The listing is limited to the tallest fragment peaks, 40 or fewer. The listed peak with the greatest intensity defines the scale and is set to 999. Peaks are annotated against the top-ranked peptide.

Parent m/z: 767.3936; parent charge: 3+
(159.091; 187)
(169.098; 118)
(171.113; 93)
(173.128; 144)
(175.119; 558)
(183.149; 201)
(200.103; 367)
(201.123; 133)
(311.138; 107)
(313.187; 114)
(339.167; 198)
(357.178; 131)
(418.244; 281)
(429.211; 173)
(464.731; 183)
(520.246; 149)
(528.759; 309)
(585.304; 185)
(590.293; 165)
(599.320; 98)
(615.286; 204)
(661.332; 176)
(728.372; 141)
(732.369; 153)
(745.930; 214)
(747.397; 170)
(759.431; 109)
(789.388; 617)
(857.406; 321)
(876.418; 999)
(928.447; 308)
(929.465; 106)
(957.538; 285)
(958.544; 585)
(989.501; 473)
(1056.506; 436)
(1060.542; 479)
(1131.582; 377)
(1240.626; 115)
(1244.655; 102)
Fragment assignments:
* 175.119 = y1
* 418.244 = y3
* 590.293 = y5
* 661.332 = y6
* 732.369 = y7
* 789.388 = y8
* 876.418 = y9
* 989.501 = y10
* 1060.542 = y11
* 1131.582 = y12
* 1244.655 = y13
* 615.286 = b5
* 728.372 = b6
* 857.406 = b7
* 429.211 = b7²⁺
* 928.447 = b8
* 464.731 = b8²⁺
* 1056.506 = b9
* 528.759 = b9²⁺
* 585.304 = b10²⁺
* 1240.626 = b11
* 520.246 = b9-NH3²⁺
* 747.397 = b14-H2O²⁺
* 173.128 = LS-CO internal
* 200.103 = AQ internal
* 201.123 = LS internal
* 313.187 = AQL internal
Top hit: QRNTDLEAQLAALSGAAGDKDR (very strong, 99%)
Modified residues: none; Chemical formula: C93H158N32O36; Share of listed intensity explained: 76%; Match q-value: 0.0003; Protein match: Putative Outer membrane protein, OmpA/MotB family (NITMOv2_0198, A0A0K2G6R5); Location: 139-160; Order not fixed by the main ion series: Q1-D5, G18-D19, K20-D21

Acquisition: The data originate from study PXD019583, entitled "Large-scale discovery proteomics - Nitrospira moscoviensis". Species of origin: Nitrospira moscoviensis. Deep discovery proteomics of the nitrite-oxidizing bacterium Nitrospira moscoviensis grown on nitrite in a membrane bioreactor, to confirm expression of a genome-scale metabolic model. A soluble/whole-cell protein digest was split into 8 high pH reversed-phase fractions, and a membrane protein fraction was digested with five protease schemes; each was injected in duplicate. Sample details: strain: M-1; genome: NZ_CP011801.1; material: cells; medium: NOB mineral salts medium with nitrite; setting: membrane bioreactor, steady state; extract: membrane protein fraction (DDM solubilised). Proteins were cut into peptides with trypsin. Note that the instrument was Q Exactive.